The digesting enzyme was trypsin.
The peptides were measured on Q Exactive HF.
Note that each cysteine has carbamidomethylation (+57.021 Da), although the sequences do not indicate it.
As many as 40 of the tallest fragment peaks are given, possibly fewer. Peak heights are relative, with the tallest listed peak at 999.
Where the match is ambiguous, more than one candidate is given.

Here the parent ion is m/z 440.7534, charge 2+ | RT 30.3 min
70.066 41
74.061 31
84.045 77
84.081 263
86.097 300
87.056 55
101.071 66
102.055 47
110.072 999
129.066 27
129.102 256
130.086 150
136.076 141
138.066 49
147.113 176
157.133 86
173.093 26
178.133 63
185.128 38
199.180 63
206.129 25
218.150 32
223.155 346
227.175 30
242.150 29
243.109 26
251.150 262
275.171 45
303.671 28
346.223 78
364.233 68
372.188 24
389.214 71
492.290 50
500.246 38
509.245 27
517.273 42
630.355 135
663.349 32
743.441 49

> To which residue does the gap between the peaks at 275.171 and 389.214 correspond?
The difference is 114.043, which corresponds to asparagine (N), residue mass 114.043.

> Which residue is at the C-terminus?
K, that is, lysine.

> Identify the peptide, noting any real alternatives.
HLIQNGAK
Conf.: confident, 99%

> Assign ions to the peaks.
84.045	imm(Q-NH3)
84.081	imm(K-NH3)
86.097	imm(L/I)
87.056	imm(N)
101.071	imm(Q)
110.072	imm(H)
129.066	int. GA
129.102	y1-H2O
130.086	y1-NH3
147.113	y1
199.180	int. LI-CO
218.150	y2
223.155	a2
227.175	int. LI
242.150	int. IQ
243.109	int. QN
251.150	b2
275.171	y3
303.671	b5(2+)
346.223	b3-H2O
364.233	b3
372.188	y4-NH3
389.214	y4
492.290	b4
500.246	y5-NH3
517.273	y5
630.355	y6
743.441	y7

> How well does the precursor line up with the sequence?
The calculated m/z is 440.7536, so the error is -0.5 ppm.

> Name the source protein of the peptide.
Phosphoglycerate kinase (LOC100795933, I1KTX8), residues 130 to 137; number of other genes with the same peptide: 1.

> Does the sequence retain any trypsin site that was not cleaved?
Missed sites: 0.